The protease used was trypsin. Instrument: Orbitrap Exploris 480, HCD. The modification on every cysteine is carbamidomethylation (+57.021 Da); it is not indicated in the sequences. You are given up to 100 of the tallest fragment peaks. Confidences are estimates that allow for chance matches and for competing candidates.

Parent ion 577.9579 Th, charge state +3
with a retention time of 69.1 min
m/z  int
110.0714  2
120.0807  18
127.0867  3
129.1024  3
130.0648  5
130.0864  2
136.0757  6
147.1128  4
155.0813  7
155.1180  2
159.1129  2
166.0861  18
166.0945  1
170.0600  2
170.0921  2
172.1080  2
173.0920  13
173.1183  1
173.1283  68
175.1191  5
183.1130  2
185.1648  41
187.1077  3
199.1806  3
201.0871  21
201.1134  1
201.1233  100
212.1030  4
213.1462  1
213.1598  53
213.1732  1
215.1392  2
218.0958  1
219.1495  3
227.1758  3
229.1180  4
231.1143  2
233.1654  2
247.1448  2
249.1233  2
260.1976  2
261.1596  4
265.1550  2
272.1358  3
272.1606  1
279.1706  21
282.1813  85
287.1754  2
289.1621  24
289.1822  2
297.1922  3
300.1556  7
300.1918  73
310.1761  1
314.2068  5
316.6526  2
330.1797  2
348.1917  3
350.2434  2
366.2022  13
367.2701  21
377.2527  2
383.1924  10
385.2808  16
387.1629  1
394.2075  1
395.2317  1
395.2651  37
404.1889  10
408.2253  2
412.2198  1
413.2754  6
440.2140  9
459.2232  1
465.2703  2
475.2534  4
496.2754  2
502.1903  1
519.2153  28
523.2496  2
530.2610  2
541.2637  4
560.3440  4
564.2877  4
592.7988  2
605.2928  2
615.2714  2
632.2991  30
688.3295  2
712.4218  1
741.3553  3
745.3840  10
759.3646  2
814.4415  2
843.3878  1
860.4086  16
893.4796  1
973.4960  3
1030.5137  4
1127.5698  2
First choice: AEVFTGPGLDLLDDNR - almost certain
Mods: none; Formula: C75H118N20O27; Error: +2.5 ppm; Bond coverage: 13 of 15; Measured neutral mass: 1730.852 Da
Assigned peaks: 120.08 immonium F, 173.09 a2, 175.12 y1, 201.09 b2, 212.10 int GPG, 272.14 y2-NH3, 272.16 a3, 289.16 y2, 300.16 b3, 316.65 y5++, 330.18 int VFT-H2O, 348.19 int VFT, 383.19 int PGLD, 387.16 y3-NH3, 404.19 y3, 496.28 int PGLDL, 502.19 y4-NH3, 519.22 y4, 530.26 b5-H2O, 564.29 y10++, 592.80 y11++, 605.29 b6, 615.27 y5-NH3, 632.30 y5, 741.36 b8-H2O, 745.38 y6, 759.36 b8, 843.39 y7-NH3, 860.41 y7, 973.50 y8, 1030.51 y9, 1127.57 y10